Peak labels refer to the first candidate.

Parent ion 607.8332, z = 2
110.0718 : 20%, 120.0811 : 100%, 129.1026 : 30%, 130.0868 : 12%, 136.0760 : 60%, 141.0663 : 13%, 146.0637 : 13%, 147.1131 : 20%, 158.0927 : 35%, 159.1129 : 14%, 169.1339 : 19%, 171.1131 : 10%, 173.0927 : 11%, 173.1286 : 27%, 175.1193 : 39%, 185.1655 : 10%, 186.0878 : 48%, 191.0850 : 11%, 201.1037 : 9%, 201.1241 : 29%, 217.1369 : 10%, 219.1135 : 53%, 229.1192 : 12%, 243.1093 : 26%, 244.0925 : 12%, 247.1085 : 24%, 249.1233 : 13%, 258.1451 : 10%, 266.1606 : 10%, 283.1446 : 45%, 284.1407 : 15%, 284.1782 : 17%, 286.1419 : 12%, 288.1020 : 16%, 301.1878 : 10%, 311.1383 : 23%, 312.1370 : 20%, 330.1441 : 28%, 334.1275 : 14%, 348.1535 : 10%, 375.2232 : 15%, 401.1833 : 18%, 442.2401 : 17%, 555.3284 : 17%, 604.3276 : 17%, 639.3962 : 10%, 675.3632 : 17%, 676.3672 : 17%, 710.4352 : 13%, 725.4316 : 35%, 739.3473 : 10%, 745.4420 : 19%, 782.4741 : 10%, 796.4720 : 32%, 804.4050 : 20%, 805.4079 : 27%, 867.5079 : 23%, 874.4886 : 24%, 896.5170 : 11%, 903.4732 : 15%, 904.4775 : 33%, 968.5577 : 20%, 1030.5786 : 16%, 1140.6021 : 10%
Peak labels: y1 +K = 147.1131; y4 +SAH = 442.2401; y5 +L = 555.3284; y7 +GI = 725.4316; y8 +A = 796.4720; y9 +A = 867.5079; y10 +T = 968.5577; b2 +(+42.01)-GF = 247.1085; b3 +T = 348.1535; y1-H2O = 129.1026; y1-NH3 = 130.0868; y2-H2O = 266.1606; b3-H2O = 330.1441; b4-H2O = 401.1833; a2 = 219.1135; H immonium = 110.0718; F immonium = 120.0811
Suggested sequence: (+42.01)-GFTAAGILSAHK
Chance of being right: 75%
Neutral mass: 1213.652 Da

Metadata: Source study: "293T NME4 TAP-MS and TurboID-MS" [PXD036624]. The origin of the sample is Homo sapiens. Sample details: strain: HEK293T; material: cells; treatment: bait: NME4. Proteins were subjected to digestion with trypsin. These are HCD spectra acquired on Q Exactive HF.